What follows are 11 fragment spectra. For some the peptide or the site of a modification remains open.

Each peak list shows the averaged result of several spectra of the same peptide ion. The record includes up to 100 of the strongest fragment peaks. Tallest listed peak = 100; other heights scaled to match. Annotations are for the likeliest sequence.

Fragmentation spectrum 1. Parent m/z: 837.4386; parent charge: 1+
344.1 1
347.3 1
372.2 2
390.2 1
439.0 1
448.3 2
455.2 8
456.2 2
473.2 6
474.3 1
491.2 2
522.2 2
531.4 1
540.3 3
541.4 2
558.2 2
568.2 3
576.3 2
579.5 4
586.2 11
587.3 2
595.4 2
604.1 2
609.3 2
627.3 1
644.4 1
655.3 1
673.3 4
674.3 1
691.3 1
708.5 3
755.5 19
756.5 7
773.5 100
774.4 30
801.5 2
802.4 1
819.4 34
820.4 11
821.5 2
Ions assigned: 448.3 y(4), 473.2 b(4)-H2O, 586.2 b(5)-H2O, 673.3 b(6)-H2O, 819.4 precursor-H2O, 474.3 b(4)-H2O M+1, 587.3 b(5)-H2O M+1, 674.3 b(6)-H2O M+1
Sequence: ELM[+15.9949]TISK, 99%
Formula: C35H64N8O13S
Cleavages seen: 1 of 6
Protein match: Dihydrolipoyllysine-residue acetyltransferase component of pyruvate dehydrogenase complex (aceF, P06959)

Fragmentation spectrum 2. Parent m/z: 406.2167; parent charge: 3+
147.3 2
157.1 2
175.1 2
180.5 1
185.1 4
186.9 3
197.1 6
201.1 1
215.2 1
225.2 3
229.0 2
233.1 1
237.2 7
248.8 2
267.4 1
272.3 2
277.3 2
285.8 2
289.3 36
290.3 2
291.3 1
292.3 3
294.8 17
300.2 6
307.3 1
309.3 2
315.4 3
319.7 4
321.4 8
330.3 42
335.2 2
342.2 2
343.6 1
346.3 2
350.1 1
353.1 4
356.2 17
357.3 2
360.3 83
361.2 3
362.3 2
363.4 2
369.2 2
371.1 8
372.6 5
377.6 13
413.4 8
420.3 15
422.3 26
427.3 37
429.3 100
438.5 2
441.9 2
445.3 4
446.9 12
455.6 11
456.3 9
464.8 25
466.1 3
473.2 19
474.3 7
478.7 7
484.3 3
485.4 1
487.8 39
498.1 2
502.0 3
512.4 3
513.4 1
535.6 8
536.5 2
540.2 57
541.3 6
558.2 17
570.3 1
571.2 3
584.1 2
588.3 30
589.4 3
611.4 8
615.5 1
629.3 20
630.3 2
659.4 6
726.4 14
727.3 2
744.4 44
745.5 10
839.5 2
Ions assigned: 289.3 y(2), 360.3 y(3), 473.2 y(4), 588.3 y(5), 294.8 y(5)++, 659.4 y(6), 330.3 y(6)++, 422.3 y(8)++, 487.8 y(9)++, 445.3 b(4), 558.2 b(5), 629.3 b(6), 744.4 b(7), 429.3 b(8)++, 464.8 b(9)++, 157.1 y(1)-H2O, 225.2 b(2)-H2O, 356.2 b(3)-H2O, 427.3 b(4)-H2O, 611.4 b(6)-H2O, 726.4 b(7)-H2O, 420.3 b(8)-H2O++, 357.3 b(3)-H2O M+1, 361.2 y(3) M+1, 474.3 y(4) M+1, 589.4 y(5) M+1, 630.3 b(6) M+1, 727.3 b(7)-H2O M+1, 745.5 b(7) M+1
Sequence: EIMALADLANR, 99%
Formula: C51H89N15O17S
Cleavages seen: 8 of 10
Protein match: Methionine--tRNA ligase (metG, P00959)

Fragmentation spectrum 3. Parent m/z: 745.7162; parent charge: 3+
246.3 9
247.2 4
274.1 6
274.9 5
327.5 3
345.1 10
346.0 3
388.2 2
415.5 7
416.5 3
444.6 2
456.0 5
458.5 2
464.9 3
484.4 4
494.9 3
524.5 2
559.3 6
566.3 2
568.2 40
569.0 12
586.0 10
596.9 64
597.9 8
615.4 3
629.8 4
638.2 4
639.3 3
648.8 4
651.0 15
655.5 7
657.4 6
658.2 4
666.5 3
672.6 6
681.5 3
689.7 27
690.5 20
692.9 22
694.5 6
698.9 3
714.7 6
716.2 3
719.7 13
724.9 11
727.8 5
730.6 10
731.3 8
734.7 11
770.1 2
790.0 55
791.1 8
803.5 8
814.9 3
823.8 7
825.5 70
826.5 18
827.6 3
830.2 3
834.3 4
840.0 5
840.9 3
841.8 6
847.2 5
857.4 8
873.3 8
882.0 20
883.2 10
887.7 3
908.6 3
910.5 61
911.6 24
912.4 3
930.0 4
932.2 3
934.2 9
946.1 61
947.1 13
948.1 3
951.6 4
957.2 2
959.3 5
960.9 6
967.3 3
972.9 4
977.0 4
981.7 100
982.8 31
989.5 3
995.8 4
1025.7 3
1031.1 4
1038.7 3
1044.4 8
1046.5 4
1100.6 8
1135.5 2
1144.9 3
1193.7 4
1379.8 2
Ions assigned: 1135.5 y(12), 568.2 y(12)++, 596.9 y(13)++, 689.7 y(14)++, 790.0 y(16)++, 825.5 y(17)++, 882.0 y(18)++, 910.5 y(19)++, 946.1 y(20)++, 981.7 y(21)++, 274.1 b(2), 345.1 b(3), 657.4 b(7), 857.4 b(9), 1100.6 b(11), 246.3 a(2)
Sequence: C[+57.0215]IAAGIASLWGPAHGGANEAALK, 99%
Formula: C98H155N29O29S
Cleavages seen: 9 of 22
Protein match: Citrate synthase (gltA, P0ABH7)

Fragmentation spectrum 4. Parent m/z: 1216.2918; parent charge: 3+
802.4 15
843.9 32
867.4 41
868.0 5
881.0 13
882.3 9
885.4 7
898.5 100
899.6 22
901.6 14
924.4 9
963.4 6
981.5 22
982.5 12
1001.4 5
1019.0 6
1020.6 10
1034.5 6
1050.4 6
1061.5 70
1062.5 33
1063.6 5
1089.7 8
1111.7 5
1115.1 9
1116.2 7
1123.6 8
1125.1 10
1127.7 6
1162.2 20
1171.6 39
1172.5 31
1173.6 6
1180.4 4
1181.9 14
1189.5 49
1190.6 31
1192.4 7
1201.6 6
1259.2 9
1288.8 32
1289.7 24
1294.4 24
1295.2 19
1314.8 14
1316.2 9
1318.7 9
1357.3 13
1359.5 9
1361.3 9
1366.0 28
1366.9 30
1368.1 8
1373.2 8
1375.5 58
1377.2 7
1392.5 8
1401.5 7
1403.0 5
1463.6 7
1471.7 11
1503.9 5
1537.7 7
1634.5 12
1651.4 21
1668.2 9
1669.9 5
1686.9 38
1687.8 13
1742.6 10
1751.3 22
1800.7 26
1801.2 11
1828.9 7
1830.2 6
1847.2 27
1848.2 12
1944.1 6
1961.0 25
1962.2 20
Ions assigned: 898.5 y(8), 1061.5 y(9), 1189.5 y(10), 1288.8 y(11), 1686.9 y(15), 843.9 y(15)++, 1314.8 y(24)++, 1471.7 b(13), 867.4 b(15)++, 924.4 b(16)++, 1961.0 b(17), 1123.6 b(20)++, 1375.5 b(24)++, 1651.4 b(29)++, 1669.9 y(15)-NH3, 1001.4 b(8)-H2O, 1828.9 b(16)-H2O, 1020.6 b(18)-H2O++, 899.6 y(8) M+1, 1062.5 y(9) M+1, 1190.6 y(10) M+1, 1289.7 y(11) M+1, 1687.8 y(15) M+1, 1962.2 b(17) M+1
Sequence: EEVMLTC[+57.0215]RPGNALYVINPSTLVQYPLNDIAQK, 99%
Formula: C161H260N42O50S2
Cleavages seen: 11 of 31
Protein match: Uncharacterized protein YebY (yebY, P64506)

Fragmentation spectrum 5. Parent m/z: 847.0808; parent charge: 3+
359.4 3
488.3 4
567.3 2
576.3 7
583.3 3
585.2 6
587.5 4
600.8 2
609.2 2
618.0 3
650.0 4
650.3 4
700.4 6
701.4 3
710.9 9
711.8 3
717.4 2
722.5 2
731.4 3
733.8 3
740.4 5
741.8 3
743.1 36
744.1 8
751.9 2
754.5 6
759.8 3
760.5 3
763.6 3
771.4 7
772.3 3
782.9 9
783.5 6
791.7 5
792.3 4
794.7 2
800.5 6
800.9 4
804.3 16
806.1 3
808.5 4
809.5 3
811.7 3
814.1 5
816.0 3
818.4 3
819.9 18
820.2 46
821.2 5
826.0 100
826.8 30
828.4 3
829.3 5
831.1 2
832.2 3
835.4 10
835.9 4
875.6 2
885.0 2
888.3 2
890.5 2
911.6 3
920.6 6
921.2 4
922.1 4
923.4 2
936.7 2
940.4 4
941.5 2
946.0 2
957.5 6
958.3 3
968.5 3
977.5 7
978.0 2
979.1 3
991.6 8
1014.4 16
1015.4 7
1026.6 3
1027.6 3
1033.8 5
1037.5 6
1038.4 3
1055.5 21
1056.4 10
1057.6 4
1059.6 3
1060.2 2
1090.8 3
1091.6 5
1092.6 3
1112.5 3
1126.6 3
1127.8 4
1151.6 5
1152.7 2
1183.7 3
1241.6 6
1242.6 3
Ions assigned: 488.3 y(4), 700.4 y(6), 771.4 y(7), 957.5 y(9), 1014.4 y(10), 1151.6 y(11), 743.1 y(14)++, 804.3 y(22)+++, 583.3 b(5), 1055.5 b(9), 1112.5 b(10), 1241.6 b(11), 1037.5 b(9)-H2O, 782.9 b(14)-H2O++, 701.4 y(6) M+1, 772.3 y(7) M+1, 1015.4 y(10) M+1, 1038.4 b(9)-H2O M+1, 1056.4 b(9) M+1, 1152.7 y(11) M+1, 1242.6 b(11) M+1
Sequence: ERAPELMIDGEM[+15.9949]HGDAALVEAIR, 99%
Formula: C106H175N31O37S2
Cleavages seen: 11 of 22
Protein match: NADP-dependent malic enzyme (maeB, P76558)

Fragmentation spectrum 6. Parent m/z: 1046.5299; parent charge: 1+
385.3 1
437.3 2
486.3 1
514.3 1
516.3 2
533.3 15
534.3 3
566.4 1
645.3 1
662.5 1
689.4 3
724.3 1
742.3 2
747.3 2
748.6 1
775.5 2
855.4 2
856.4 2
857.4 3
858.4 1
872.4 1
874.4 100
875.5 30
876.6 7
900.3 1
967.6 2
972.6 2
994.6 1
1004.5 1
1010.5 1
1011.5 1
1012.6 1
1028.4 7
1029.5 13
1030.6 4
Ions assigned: 533.3 y(4), 874.4 y(7), 1029.5 precursor-NH3, 534.3 y(4) M+1, 875.5 y(7) M+1
Sequence: GDVLEMNIR, 99%
Formula: C43H75N13O15S
Cleavages seen: 2 of 8
Protein match: Probable quinol monooxygenase YgiN (ygiN, P0ADU2)

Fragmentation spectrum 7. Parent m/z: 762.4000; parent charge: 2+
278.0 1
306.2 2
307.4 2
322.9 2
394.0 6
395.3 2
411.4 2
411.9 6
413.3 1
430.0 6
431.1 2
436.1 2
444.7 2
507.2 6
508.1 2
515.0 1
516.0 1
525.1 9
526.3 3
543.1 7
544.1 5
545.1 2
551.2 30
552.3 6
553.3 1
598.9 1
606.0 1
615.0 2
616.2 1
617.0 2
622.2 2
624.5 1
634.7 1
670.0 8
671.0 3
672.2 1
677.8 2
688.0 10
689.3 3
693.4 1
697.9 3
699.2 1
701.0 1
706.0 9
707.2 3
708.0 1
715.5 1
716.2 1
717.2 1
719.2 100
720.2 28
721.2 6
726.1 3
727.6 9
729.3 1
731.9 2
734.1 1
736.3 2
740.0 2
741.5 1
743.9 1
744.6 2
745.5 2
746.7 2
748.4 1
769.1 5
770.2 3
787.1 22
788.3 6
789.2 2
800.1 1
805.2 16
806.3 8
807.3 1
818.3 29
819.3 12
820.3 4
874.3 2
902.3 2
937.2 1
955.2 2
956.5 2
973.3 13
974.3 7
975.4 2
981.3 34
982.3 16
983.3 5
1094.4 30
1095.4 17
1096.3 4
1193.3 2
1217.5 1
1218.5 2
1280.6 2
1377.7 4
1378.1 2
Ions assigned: 551.2 y(4), 622.2 y(5), 719.2 y(6), 818.3 y(7), 981.3 y(8), 1094.4 y(9), 430.0 b(5), 543.1 b(6), 706.0 b(7), 805.2 b(8), 973.3 b(10), 1377.7 b(13), 411.9 b(5)-H2O, 525.1 b(6)-H2O, 688.0 b(7)-H2O, 787.1 b(8)-H2O, 955.2 b(10)-H2O, 431.1 b(5) M+1, 552.3 y(4) M+1, 720.2 y(6) M+1, 806.3 b(8) M+1, 819.3 y(7) M+1, 974.3 b(10) M+1, 982.3 y(8) M+1, 1095.4 y(9) M+1
Sequence: ATASVIYVPAPFC[+57.0215]K, 99%
Formula: C71H110N16O19S
Cleavages seen: 7 of 13
Protein match: Succinate--CoA ligase [ADP-forming] subunit alpha (sucD, P0AGE9)

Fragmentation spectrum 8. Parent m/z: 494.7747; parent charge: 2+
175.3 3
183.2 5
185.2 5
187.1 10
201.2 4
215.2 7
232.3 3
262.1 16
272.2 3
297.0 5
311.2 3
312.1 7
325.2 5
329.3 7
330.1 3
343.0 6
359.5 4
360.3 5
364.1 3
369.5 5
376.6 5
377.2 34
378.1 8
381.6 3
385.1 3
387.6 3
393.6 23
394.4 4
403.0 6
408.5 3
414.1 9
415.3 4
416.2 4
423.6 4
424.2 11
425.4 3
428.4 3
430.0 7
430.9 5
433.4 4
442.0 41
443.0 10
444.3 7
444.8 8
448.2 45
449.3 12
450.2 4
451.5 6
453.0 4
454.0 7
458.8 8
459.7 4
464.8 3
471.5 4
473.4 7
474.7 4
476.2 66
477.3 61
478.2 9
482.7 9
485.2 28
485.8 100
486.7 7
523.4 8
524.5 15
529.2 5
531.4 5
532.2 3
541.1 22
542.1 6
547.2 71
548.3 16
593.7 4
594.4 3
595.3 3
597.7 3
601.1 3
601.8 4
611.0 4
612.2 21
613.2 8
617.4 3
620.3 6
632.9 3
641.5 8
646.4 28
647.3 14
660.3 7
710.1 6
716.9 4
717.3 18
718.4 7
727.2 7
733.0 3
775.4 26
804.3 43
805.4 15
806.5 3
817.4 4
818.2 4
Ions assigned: 262.1 y(2), 377.2 y(3), 448.2 y(4), 547.2 y(5), 646.4 y(6), 717.3 y(7), 804.3 y(8), 185.2 b(2), 272.2 b(3), 442.0 b(5), 541.1 b(6), 612.2 b(7), 529.2 y(5)-H2O, 325.2 b(4)-H2O, 424.2 b(5)-H2O, 485.8 precursor-H2O++, 378.1 y(3) M+1, 425.4 b(5)-H2O M+1, 443.0 b(5) M+1, 449.3 y(4) M+1, 542.1 b(6) M+1, 548.3 y(5) M+1, 613.2 b(7) M+1, 647.3 y(6) M+1, 718.4 y(7) M+1, 805.4 y(8) M+1
Sequence: ALSAVVADSR, 99%
Formula: C41H73N13O15
Cleavages seen: 7 of 9
Protein match: Large ribosomal subunit protein uL10 (rplJ, P0A7J3)

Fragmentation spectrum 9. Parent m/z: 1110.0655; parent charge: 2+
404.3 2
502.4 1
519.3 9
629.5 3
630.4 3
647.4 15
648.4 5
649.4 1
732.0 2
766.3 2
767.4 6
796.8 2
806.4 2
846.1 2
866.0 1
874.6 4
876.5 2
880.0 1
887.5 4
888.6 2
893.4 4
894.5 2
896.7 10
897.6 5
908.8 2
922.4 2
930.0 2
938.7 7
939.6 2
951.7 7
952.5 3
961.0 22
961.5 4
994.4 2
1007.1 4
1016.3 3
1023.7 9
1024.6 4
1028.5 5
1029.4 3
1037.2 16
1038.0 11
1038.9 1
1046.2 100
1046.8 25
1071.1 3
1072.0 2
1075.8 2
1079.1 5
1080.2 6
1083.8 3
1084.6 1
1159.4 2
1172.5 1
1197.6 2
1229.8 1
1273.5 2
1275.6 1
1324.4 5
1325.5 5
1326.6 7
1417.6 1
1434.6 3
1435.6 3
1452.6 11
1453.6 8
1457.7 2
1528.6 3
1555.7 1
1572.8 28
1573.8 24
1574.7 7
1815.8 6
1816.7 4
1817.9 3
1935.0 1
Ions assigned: 404.3 y(3), 647.4 y(5), 893.4 y(7), 1452.6 y(12), 767.4 b(7), 961.5 b(9), 1197.6 b(11), 1326.6 b(12), 1457.7 b(13), 1572.8 b(14), 1815.8 b(16), 1037.2 b(18)++, 1434.6 y(12)-H2O, 1435.6 y(12)-NH3, 648.4 y(5) M+1, 894.5 y(7) M+1, 1453.6 y(12) M+1, 1573.8 b(14) M+1, 1816.7 b(16) M+1
Sequence: GLETPLRPPVHEMDNETRK, 99%
Formula: C94H155N29O31S
Cleavages seen: 8 of 18
Protein match: GTP cyclohydrolase 1 (folE, P0A6T5)

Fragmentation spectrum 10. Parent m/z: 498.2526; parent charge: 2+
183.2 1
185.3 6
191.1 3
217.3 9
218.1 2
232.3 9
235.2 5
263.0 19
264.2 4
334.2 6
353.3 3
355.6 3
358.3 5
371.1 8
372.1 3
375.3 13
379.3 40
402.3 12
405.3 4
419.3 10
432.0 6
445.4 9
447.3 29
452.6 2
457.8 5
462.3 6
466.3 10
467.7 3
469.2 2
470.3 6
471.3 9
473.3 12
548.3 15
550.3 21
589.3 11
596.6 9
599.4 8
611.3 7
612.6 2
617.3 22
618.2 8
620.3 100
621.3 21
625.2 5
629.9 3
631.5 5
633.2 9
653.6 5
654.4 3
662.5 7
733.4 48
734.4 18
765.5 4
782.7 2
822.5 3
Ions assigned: 232.3 y(2), 379.3 y(3), 620.3 y(6), 733.4 y(7), 263.0 b(2), 447.3 b(4), 617.3 b(6), 358.3 b(3)-H2O, 599.4 b(6)-H2O, 235.2 a(2), 589.3 a(6), 618.2 b(6) M+1, 621.3 y(6) M+1, 734.4 y(7) M+1
Sequence: FDLAAVM[+15.9949]GR, 98%
Formula: C43H70N12O13S
Cleavages seen: 5 of 8
Protein match: Glycogen debranching enzyme (glgX, P15067)

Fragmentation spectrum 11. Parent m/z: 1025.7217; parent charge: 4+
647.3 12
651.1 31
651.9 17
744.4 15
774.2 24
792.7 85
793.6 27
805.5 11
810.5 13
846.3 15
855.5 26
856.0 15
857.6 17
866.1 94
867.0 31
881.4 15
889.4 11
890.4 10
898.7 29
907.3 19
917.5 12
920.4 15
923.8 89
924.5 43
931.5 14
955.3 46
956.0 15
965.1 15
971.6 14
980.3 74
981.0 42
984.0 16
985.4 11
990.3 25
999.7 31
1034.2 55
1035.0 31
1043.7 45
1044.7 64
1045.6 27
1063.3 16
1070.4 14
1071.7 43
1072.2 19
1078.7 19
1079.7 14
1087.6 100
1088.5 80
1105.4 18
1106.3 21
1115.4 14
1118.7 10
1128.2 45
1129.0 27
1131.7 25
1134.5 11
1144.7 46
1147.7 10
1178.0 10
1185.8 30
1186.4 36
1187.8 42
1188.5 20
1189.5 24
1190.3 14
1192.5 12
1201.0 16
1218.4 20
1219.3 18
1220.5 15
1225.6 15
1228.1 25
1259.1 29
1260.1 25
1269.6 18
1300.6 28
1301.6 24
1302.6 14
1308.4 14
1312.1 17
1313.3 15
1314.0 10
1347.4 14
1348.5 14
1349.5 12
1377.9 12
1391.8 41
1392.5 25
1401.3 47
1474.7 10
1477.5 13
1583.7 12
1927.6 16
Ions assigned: 647.3 y(6), 810.5 y(7), 881.4 y(8), 1300.6 y(12), 651.1 y(12)++, 1583.7 y(15), 866.1 y(16)++, 980.3 y(18)++, 1087.6 y(21)++, 1187.8 y(23)++, 1269.6 y(24)++, 805.5 b(7), 920.4 b(8), 1105.4 b(10), 1218.4 b(11), 1347.4 b(12), 1071.7 b(20)++, 1128.2 b(21)++, 1185.8 b(22)++, 1259.1 b(23)++, 1225.6 y(11)-H2O, 1034.2 b(19)-H2O++, 1391.8 b(26)-H2O++, 1219.3 b(11) M+1, 1301.6 y(12) M+1, 1348.5 b(12) M+1
Sequence: APMM[+15.9949]QTEDGQIEESYSISAGLDFPSVGPQHAYLNSTGR, 50%; alternatively APM[+15.9949]MQTEDGQIEESYSISAGLDFPSVGPQHAYLNSTGR, 40%
The doubt is over which residue is modified.
Protein match: Tryptophan synthase beta chain (trpB, P0A879)

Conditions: In terms of species, the sample is from Escherichia coli. The fragments were produced by CID. Fragment m/z values are accurate only to about 0.5.